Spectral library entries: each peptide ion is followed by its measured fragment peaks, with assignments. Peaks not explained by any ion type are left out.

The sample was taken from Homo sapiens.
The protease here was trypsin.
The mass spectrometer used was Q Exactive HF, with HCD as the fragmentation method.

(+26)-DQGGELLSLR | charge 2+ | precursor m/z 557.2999
<pre>
142.050[7] = b1
158.092[17] = y1-17
175.118[76] = y1
242.113[18] = a2
244.092[16] = int GGE
252.098[8] = b2-18
270.108[31] = b2
271.176[10] = y2-17
288.203[14] = y2
310.103[8] = b3-17
327.129[12] = b3
357.176[10] = int GGEL
358.208[13] = y3-17
375.234[33] = y3
471.292[8] = y4-17
488.318[45] = y4
601.402[49] = y5
730.444[16] = y6
787.464[27] = y7
844.486[100] = y8
955.520[10] = y9-17
</pre>
How sure: highly likely, 90%

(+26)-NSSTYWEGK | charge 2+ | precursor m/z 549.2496
<pre>
129.102[67] = y1-18
130.086[29] = y1-17
136.075[50] = Imm-Y
141.065[20] = b1
147.112[42] = y1
159.091[63] = Imm-W
186.123[19] = y2-18
187.107[11] = y2-17
200.102[36] = a2
204.134[100] = y2
210.087[22] = b2-18
211.071[9] = b2-17
228.098[25] = b2
297.119[10] = b3-18
298.103[7] = b3-17
315.166[68] = y3-18
316.128[16] = int WE
322.154[14] = int YW-28
333.176[43] = y3
350.149[13] = int YW
373.150[7] = int WEG
398.166[14] = b4-18
479.190[7] = int YWE
502.228[7] = y4-17
519.255[63] = y4
682.318[34] = y5
783.364[20] = y6
870.396[10] = y7
</pre>
How sure: highly likely, 90%

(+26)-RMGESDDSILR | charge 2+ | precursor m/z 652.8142
<pre>
158.092[24] = y1-17
175.118[100] = y1
183.124[14] = b1
271.176[11] = y2-17
488.318[38] = y4
603.344[11] = y5
644.302[10] = parent-17^2
702.286[9] = b6
805.402[11] = y7
817.312[18] = b7
904.347[15] = b8
989.433[18] = a9
991.464[31] = y9
1017.430[11] = b9
1122.506[28] = y10
</pre>
How sure: highly likely, 85%